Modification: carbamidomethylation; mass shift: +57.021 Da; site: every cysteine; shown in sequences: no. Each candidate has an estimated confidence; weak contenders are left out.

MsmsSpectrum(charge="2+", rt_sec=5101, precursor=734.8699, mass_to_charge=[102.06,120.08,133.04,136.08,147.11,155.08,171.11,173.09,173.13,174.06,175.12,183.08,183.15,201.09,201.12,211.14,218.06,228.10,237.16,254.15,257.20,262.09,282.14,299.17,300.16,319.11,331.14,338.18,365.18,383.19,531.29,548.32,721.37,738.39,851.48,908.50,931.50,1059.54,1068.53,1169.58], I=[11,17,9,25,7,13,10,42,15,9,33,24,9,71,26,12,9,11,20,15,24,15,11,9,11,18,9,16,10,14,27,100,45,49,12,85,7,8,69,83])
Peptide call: EAVTCGLW[Trp->Kynurenin]PLYR
Probability correct: 0.90
Modifications: oxidation to kynurenine on W8; Mass error: +4.9 ppm; Matched intensity: 85%; Backbone bonds with an ion: 9 of 11; Protein match: Pyruvate:ferredoxin (Flavodoxin) oxidoreductase (HMPREF9195_00206, A0AA87NRN2); Precursor neutral mass: 1467.725 Da
Assigned peaks: {"a1": 102.06, "imm. C(cam)": 133.04, "imm. Y": 136.08, "internal AV": 171.11, "a2": 173.09, "internal VT-CO": 173.13, "y1": 175.12, "b2-H2O": 183.08, "internal PL-CO": 183.15, "b2": 201.09, "internal VT": 201.12, "internal PL": 211.14, "internal CG": 218.06, "internal TC": 262.09, "b3-H2O": 282.14, "b3": 300.16, "internal TCG": 319.11, "internal CGL": 331.14, "y2": 338.18, "b4-H2O": 383.19, "y4-NH3": 531.29, "y4": 548.32, "y5-NH3": 721.37, "y5": 738.39, "y6": 851.48, "y7": 908.50, "y8": 1068.53, "y9": 1169.58}

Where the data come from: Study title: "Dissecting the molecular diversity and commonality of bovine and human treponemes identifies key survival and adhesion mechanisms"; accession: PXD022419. Protease used: trypsin. These spectra were measured on Q Exactive.